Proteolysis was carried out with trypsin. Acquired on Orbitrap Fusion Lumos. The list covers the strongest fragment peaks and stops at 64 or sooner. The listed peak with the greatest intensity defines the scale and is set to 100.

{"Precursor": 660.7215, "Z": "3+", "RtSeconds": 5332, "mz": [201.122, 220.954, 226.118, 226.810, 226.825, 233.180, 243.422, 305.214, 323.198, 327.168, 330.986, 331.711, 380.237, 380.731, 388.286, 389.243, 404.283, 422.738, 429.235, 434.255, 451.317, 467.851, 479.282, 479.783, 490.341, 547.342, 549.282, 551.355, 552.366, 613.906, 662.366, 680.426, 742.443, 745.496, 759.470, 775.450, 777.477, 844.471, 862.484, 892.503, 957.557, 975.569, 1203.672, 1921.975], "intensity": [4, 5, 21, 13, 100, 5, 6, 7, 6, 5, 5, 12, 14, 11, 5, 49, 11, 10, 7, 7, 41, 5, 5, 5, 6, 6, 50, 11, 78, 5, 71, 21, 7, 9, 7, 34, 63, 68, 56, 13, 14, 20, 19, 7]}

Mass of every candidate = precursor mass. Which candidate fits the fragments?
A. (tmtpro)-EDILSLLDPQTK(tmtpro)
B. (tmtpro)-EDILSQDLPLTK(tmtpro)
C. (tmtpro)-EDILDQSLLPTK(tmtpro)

It is A, (tmtpro)-EDILSLLDPQTK(tmtpro).

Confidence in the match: 99%
Ions assigned: 201.122 int(LS), 226.118 int(PQ), 305.214 whole tag, 327.168 int(PQT), 331.711 y3-H2O 2+, 380.237 y4-H2O 2+, 380.731 y4-NH3 2+, 389.243 y4 2+, 429.235 int(DILS), 434.255 b1, 451.317 y1, 549.282 b2, 552.366 y2, 662.366 b3, 680.426 y3, 759.470 y4-H2O, 775.450 b4, 777.477 y4, 844.471 b5-H2O, 862.484 b5, 892.503 y5, 957.557 b6-H2O, 975.569 b6, 1203.672 b8